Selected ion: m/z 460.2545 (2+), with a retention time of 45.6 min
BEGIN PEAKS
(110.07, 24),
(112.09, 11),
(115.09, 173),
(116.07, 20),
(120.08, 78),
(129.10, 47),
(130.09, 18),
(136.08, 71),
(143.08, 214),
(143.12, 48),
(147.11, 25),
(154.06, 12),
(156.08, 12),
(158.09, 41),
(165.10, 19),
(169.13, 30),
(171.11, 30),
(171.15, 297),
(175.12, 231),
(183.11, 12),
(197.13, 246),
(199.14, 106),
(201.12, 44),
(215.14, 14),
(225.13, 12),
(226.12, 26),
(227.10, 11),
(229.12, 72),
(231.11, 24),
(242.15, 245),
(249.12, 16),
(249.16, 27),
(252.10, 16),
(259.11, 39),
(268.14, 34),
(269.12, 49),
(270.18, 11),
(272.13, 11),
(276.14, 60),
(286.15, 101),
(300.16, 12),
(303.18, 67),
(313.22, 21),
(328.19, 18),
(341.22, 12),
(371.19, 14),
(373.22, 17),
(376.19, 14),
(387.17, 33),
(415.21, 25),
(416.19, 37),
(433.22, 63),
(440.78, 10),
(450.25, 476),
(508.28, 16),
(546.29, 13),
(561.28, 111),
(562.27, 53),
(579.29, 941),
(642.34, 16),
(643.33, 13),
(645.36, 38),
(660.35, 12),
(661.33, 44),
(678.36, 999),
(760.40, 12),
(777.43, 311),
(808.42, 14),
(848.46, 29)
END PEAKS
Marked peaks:
* 175.12 = y1
* 303.18 = y2
* 450.25 = y3
* 579.29 = y4
* 678.36 = y5
* 777.43 = y6
* 848.46 = y7
* 143.08 = b2
* 242.15 = b3
* 341.22 = b4
* 158.09 = y1-17
* 286.15 = y2-17
* 433.22 = y3-17
* 561.28 = y4-18
* 660.35 = y5-18
* 661.33 = y5-17
* 760.40 = y6-17
* 115.09 = a2
* 313.22 = a4
* 143.12 = int(AV-28)
* 171.11 = int(AV)
* 171.15 = int(VV-28)
* 199.14 = int(VV)
* 201.12 = int(VE-28)
* 229.12 = int(VE)
* 270.18 = int(AVV)
* 276.14 = int(FQ)
* 328.19 = int(VVE)
* 376.19 = int(VEF)
* 112.09 = Imm-R-17
* 120.08 = Imm-F
Possible peptides:
1. AAVVEFQR | almost certain
Modified residues: none
Error: +2.3 ppm
Matched intensity: 81%
Bonds covered: 7 of 7
Residues the ladder does not order: none

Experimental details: Sample: Homo sapiens. Fragmentation by HCD.